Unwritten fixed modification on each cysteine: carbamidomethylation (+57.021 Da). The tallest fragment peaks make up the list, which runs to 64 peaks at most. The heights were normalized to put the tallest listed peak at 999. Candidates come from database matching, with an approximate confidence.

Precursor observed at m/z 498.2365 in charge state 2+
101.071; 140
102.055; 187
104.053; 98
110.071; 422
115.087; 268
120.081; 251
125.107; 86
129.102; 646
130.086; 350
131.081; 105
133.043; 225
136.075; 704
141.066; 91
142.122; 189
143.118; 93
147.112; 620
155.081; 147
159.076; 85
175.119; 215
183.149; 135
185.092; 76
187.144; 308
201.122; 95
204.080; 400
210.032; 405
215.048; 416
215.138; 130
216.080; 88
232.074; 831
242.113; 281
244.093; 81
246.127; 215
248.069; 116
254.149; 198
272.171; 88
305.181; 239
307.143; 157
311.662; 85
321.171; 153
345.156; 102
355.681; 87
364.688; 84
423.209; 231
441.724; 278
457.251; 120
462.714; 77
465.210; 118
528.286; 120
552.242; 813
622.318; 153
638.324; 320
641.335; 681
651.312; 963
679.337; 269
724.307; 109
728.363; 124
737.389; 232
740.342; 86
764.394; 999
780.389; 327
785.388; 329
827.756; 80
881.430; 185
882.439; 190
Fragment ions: 147.112 (y1 +K); 305.181 (y3 +SA); 465.210 (y4 +C); 552.242 (y5 +S); 651.312 (y6 +V); 764.394 (y7 +L); 462.714 (y8^2 +C); 232.074 (b2 +AC); 345.156 (b3 +L); 129.102 (y1-H2O); 130.086 (y1-NH3); 201.122 (y2-NH3); 204.080 (a2); 133.043 (Imm-C(cam))
Best match: ACLVSCSAK
Certainty: 99%
Elemental formula: C39H70N12O14S2
Theoretical neutral mass: 994.4576 Da
Precursor error: +0.9 ppm
Explained intensity: 39%
Cleavages seen: 7 of 8
From protein: Neurogenic locus notch homolog protein 1-like isoform X1 (LOC116305499, A0A6P8IW82)
Residues: 419-427
Stretches of unproven order: S7-A8

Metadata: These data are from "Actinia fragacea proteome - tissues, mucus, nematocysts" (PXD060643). The biological source of the sample is Actinia fragacea. Sample conditions: extract: SDT buffer protein extract, trypsin digest. Peptides were produced with trypsin as the protease. Spectrometer: Q Exactive HF.